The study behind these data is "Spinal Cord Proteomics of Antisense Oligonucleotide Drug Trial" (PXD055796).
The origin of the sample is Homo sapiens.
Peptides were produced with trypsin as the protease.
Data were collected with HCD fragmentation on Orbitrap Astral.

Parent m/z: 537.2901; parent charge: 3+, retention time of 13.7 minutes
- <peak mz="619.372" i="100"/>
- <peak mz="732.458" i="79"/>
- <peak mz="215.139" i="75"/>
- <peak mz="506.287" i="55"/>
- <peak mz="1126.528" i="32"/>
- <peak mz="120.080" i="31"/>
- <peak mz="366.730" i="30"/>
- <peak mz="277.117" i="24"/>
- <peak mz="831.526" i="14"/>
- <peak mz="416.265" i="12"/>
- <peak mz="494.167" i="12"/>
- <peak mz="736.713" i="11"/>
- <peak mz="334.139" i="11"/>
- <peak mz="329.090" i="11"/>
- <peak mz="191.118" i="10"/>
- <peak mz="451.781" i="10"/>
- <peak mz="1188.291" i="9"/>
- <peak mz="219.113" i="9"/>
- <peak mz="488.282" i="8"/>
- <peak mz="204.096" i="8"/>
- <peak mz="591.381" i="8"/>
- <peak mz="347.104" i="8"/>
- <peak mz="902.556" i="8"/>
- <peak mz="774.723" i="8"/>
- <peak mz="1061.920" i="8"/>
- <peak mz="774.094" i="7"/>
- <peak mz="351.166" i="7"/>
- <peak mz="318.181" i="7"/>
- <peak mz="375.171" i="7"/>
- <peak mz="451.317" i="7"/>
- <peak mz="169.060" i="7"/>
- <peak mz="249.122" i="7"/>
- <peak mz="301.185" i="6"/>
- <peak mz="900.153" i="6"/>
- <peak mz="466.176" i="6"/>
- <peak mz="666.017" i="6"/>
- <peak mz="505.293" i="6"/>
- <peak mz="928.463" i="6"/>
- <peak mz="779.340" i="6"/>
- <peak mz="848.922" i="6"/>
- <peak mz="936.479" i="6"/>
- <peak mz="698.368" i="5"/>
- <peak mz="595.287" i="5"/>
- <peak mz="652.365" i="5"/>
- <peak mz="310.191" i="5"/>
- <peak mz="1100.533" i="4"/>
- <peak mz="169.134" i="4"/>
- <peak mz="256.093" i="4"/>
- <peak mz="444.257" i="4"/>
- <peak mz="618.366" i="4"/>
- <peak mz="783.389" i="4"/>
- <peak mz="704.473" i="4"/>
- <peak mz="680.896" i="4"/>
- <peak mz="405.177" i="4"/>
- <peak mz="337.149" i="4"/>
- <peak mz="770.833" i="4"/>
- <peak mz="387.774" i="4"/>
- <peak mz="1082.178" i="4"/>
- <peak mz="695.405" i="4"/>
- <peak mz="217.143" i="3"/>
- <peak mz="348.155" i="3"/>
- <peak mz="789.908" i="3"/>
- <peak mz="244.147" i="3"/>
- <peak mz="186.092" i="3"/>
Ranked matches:
1. (+304.21)-GGSLIVAFEGC(+57.02)PV | almost certain, 99%
Calculated monoisotopic mass: 1608.8506 Da
Precursor error: -1.3 ppm
Matched intensity: 63%
Backbone bonds with an ion: 7 of 12
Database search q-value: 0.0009
Source protein: Destrin (DSTN, P60981)
Position in protein: 153-165
Termini: one end was not made by the enzyme
Identified fragments:
215.139 → y2+
375.171 → y3+
779.340 → y7+
506.287 → b3+
619.372 → b4+
732.458 → b5+
831.526 → b6+
902.556 → b7+
488.282 → b3-H2O+
591.381 → a4+
191.118 → internal AF-CO
219.113 → internal AF
249.122 → internal FE-CO
277.117 → internal FE
318.181 → internal VAF
329.090 → internal EGC(+57.02)-H2O
334.139 → internal FEG
347.104 → internal EGC(+57.02)
348.155 → internal AFE
405.177 → internal AFEG
494.167 → internal FEGC(+57.02)
120.080 → imm. F